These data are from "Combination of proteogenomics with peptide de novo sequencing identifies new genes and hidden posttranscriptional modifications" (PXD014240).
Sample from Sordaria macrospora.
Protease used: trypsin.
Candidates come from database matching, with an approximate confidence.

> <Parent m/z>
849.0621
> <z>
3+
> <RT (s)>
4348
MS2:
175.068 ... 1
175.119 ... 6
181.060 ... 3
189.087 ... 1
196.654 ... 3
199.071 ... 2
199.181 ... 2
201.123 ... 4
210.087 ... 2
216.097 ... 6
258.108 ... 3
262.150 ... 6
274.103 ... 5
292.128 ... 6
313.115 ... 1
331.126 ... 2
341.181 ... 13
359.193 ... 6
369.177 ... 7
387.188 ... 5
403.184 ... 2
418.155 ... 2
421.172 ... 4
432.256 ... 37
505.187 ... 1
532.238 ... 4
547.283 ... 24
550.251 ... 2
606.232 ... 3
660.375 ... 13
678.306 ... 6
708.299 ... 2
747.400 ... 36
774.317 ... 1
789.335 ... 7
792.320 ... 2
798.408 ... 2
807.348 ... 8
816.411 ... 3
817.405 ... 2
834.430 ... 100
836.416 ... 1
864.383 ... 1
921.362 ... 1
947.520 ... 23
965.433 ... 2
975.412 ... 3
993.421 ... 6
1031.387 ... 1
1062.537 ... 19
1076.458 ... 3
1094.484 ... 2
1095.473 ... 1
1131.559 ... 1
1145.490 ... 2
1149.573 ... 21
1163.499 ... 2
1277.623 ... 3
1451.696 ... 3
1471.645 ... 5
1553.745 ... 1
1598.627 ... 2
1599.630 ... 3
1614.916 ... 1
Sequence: ESGIYQEWTSSQSDISSIDGLSR (high)
Formula: C107H165N29O43; Error: +1.1 ppm; Explained intensity: 87%; Bond coverage: 18 of 22; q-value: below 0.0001; Organism: Sordaria macrospora; Observed mass: 2544.164 Da; Peptide ends: one end was not made by the enzyme; Residues the ladder does not order: E1-G3, G20-L21
Identified fragments: 175.119 = y1; 262.150 = y2; 432.256 = y4; 547.283 = y5; 660.375 = y6; 747.400 = y7; 834.430 = y8; 947.520 = y9; 1062.537 = y10; 1149.573 = y11; 1277.623 = y12; 1451.696 = y14; 274.103 = b3; 387.188 = b4; 550.251 = b5; 678.306 = b6; 807.348 = b7; 993.421 = b8; 1094.484 = b9; 816.411 = y8-H2O; 817.405 = y8-NH3; 1131.559 = y11-H2O; 199.071 = b2-H2O; 369.177 = b4-H2O; 532.238 = b5-H2O; 789.335 = b7-H2O; 975.412 = b8-H2O; 1076.458 = b9-H2O; 1163.499 = b10-H2O; 189.087 = a2; 359.193 = a4; 965.433 = a8; 201.123 = internal IS; 216.097 = internal SQ; 258.108 = internal QE; 292.128 = internal YQ; 313.115 = internal QSD-H2O; 331.126 = internal QSD; 403.184 = internal SDIS; 418.155 = internal SQSD; 421.172 = internal YQE